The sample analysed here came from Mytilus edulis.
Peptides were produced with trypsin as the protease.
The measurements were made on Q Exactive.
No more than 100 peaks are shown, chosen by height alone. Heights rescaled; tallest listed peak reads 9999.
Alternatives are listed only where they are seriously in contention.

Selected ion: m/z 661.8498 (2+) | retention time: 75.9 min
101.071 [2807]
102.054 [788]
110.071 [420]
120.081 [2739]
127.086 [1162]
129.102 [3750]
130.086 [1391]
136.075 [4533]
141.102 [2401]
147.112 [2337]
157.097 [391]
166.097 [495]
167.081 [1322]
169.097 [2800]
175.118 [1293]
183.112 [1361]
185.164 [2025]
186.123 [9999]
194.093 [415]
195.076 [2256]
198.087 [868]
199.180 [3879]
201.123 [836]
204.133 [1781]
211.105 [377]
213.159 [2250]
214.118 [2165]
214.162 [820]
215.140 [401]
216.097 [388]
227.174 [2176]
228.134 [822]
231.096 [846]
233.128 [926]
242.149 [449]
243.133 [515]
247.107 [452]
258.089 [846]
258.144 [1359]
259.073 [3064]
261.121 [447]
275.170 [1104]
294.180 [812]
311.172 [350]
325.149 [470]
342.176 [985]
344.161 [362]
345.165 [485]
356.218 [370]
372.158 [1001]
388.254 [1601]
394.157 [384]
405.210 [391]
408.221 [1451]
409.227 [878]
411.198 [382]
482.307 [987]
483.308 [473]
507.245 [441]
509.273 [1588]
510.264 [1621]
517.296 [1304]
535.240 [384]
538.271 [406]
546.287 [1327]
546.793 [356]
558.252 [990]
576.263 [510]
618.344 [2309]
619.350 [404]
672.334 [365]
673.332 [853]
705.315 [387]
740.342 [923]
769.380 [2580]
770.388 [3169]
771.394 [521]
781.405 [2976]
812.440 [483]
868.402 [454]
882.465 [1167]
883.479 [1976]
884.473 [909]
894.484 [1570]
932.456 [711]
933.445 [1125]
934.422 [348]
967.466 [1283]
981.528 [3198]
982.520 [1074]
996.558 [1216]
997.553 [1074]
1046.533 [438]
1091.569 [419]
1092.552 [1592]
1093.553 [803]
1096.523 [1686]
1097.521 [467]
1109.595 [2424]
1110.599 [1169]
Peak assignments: [(101.071, "imm. Q"), (102.054, "imm. E"), (129.102, "y1-18"), (130.086, "y1-17"), (136.075, "imm. Y"), (147.112, "y1"), (186.123, "a2"), (214.118, "b2"), (258.144, "y2-17"), (275.170, "y2"), (325.149, "b3-17"), (342.176, "b3"), (388.254, "y3"), (394.157, "int YTE"), (411.198, "b4-18"), (507.245, "int LYTE"), (517.296, "y4"), (546.287, "y9-18^2"), (546.793, "y9-18^2 M+1"), (618.344, "y5"), (619.350, "y5 M+1"), (781.405, "y6"), (894.484, "y7"), (981.528, "y8"), (1091.569, "y9-18"), (1092.552, "y9-17"), (1093.553, "y9-17 M+1")]
Interpretation: NVQSLYTELQK [very strong]
Modifications: none; Molecular formula: C58H95N15O20; Matched intensity: 38%; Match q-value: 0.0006; Order not fixed by the main ion series: N1-V2